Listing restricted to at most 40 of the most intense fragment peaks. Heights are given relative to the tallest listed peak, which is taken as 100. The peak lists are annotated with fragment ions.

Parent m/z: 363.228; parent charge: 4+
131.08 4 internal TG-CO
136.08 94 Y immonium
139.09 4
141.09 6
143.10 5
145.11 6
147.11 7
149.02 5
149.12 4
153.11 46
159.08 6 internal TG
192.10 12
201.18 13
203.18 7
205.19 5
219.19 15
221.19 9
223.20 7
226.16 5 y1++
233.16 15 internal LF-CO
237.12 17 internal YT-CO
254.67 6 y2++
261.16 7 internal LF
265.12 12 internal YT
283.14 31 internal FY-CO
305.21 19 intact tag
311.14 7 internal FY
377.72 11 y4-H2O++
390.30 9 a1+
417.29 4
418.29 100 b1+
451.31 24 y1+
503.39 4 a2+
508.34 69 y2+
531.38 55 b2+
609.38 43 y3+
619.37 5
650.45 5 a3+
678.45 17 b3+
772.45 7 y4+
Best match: (itraq8)-ILFYTGK(itraq8)
Probability: 0.99
Could also be: none close
Molecular formula: C56[13C]14H112N14[15N]2O16
Intensity explained: 78%
Bonds covered: 6 of 6
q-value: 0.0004
Protein: Tr-type G domain-containing protein (PTTT1_LOCUS51965, A0A8J9X7A6)
Protein positions: 50-56
Protein's organism: Phaeodactylum tricornutum
Stretches of unproven order: none

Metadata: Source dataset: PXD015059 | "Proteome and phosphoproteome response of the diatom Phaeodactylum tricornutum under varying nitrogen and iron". Taxon: Phaeodactylum tricornutum. Experimental condition: material: cells. Digestion: trypsin. Analysis was carried out on LTQ Orbitrap Velos.